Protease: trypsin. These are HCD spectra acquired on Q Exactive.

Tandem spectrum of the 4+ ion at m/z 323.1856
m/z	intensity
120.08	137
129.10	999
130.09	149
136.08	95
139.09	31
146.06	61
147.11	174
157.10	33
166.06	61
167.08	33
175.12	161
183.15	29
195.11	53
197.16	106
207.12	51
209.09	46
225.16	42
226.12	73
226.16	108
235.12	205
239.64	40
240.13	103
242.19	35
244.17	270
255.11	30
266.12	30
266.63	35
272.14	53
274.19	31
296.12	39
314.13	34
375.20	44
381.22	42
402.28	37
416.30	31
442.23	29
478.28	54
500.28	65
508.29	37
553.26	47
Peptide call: KLPSEKEPHPK (near certain)
Modifications: none | Precursor mass error: -0.5 ppm | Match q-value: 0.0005 | Measured neutral mass: 1288.713 Da
Identified fragments: y1 at 147.11, y2 at 244.17, y3 at 381.22, y4 at 478.28, y4^2 at 239.64, b2 at 242.19, y1-18 at 129.10, y1-17 at 130.09, y2-18 at 226.16, b2-17 at 225.16, internal PSE-18 at 296.12, internal PSE at 314.13, internal PSEK at 442.23